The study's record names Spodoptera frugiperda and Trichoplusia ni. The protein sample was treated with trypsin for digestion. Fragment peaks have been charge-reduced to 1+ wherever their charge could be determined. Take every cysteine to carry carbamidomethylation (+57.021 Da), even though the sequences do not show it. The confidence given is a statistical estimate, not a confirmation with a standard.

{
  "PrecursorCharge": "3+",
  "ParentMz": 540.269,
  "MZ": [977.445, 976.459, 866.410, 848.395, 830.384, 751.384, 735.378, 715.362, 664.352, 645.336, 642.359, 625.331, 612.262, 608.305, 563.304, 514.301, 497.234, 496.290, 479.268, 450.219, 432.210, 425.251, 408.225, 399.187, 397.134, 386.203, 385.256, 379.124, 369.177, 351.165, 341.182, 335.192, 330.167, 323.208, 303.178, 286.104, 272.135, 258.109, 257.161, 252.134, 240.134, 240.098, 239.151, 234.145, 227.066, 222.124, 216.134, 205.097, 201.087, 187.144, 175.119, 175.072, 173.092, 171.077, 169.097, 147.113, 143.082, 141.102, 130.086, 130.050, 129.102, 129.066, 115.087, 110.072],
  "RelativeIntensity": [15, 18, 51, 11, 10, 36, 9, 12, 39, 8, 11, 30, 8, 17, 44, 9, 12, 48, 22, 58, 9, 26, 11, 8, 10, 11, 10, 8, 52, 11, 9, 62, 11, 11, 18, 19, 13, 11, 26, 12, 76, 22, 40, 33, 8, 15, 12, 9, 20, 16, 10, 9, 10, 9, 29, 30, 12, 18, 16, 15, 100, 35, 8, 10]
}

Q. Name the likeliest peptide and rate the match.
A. KQPAAEQDSTLDTSK, 99%

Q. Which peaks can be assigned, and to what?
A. internal AA-CO 115.087, y_1-H2O 129.102, y_1-NH3 130.086, internal AA 143.082, y_1 147.113, b_3-NH3++ 169.097, internal AE-CO 173.092, internal AE 201.087, y_2-H2O 216.134, y_2 234.145, b_2-H2O 239.151, internal EQ-H2O 240.098, b_2-NH3 240.134, b_2 257.161, internal EQ 258.109, internal TLD 330.167, y_3 335.192, internal PAAE 369.177, b_4-NH3 408.225, b_4 425.251, y_4-H2O 432.210, y_4 450.219, b_5 496.290, internal PAAEQ 497.234, y_5 563.304, b_6-NH3 608.305, internal PAAEQD 612.262, b_6 625.331, y_6 664.352, b_7-H2O 735.378, y_7 751.384, y_8-H2O 848.395, y_8 866.410, y_9-H2O 976.459, y_9-NH3 977.445

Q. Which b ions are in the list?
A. b2, b4, b5 and b6.

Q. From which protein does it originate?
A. 46 kDa FK506-binding nuclear protein (FKBP46, Q26486, Spodoptera frugiperda), residues 223 to 237; number of other genes with the same peptide: 2.